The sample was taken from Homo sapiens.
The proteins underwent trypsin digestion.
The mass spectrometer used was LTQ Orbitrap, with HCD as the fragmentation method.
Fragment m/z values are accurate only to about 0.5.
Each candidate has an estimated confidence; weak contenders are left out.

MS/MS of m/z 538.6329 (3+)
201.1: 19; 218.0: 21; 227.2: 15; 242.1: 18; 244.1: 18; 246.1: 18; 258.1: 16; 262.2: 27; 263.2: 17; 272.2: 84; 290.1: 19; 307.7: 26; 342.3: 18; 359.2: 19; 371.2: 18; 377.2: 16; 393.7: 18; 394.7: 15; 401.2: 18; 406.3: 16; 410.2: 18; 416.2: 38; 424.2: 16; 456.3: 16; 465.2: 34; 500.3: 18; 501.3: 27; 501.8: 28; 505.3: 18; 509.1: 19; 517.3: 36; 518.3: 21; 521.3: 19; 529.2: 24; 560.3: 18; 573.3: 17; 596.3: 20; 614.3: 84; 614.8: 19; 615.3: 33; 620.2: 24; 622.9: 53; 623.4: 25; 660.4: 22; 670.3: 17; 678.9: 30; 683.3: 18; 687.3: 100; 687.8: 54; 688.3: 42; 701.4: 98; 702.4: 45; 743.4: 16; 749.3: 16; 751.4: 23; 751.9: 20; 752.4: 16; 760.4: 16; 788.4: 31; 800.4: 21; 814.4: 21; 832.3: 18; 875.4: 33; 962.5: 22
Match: KT(fo)DKSILVSPTGPSR
Conf.: uncertain
Other candidates: KTDKS(fo)ILVSPTGPSR, outside chance; (fo)-KTDKSILVSPTGPSR, outside chance; K(fo)TDKSILVSPTGPSR, outside chance
Positional isomers that this scan does not fully resolve.
Source protein: Ribosomal RNA processing protein 1 homolog B (RRP1B, Q14684)
Position in protein: 698-712
Annotated peaks (first sequence): 262.2 (y2), 359.2 (y3), 416.2 (y4), 517.3 (y5), 614.3 (y6), 307.7 (y6(2+)), 800.4 (y8), 401.2 (y8(2+)), 678.9 (y13(2+)), 743.4 (y14(2+)), 258.1 (b2), 501.3 (b4), 814.4 (b7), 272.2 (b7(3+)), 244.1 (y2-H2O), 500.3 (y5-NH3), 596.3 (y6-H2O), 560.3 (a5), 683.3 (y7-H2O or b6-H2O), 701.4 (y7 or b6)